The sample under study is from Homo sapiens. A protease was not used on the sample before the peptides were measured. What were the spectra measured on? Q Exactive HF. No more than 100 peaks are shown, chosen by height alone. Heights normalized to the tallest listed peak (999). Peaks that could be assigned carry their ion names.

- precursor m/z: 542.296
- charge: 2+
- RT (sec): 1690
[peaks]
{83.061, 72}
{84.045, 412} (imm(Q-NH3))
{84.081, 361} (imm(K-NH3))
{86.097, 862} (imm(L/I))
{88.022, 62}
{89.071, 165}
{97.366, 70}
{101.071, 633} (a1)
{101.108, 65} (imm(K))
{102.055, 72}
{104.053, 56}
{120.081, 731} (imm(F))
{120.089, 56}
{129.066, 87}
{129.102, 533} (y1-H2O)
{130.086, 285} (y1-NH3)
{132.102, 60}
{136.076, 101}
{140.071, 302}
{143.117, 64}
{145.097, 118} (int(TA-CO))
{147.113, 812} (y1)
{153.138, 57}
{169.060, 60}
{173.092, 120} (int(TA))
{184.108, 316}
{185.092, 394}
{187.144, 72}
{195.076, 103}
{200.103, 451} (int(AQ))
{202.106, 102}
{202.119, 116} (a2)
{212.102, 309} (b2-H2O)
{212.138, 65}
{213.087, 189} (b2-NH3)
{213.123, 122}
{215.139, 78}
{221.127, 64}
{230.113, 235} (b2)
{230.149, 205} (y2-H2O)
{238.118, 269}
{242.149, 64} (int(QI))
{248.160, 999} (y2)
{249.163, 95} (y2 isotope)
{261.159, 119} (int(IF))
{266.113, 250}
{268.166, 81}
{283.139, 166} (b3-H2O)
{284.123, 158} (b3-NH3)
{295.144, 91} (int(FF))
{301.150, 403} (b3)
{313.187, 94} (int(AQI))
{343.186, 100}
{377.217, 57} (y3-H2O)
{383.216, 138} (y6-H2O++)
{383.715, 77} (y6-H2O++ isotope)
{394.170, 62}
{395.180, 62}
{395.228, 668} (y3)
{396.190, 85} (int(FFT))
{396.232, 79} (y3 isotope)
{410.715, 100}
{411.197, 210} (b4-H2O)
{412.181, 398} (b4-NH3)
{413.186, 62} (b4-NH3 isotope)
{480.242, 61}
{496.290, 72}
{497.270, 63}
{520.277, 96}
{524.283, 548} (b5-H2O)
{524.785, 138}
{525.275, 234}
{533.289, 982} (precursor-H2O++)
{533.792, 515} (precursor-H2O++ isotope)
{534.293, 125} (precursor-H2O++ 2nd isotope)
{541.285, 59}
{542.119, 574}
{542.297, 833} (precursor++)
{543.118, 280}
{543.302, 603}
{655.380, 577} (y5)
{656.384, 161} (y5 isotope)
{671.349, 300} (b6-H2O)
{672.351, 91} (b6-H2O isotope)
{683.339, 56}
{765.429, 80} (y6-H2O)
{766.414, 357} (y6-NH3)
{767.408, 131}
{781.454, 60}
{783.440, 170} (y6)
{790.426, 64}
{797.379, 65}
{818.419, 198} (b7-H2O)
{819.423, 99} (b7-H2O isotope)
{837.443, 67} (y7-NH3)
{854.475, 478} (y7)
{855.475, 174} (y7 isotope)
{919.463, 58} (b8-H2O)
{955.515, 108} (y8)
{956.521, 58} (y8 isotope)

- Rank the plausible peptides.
  QTAQIFFTK
Assignment confidence: confident, 99%

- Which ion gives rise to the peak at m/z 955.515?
  m/z 955.515 is y8: the last 8 residues (TAQIFFTK), charge 1+.

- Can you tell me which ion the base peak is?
  That peak, m/z 248.160, is y2: the last 2 residues (TK), charge 1+.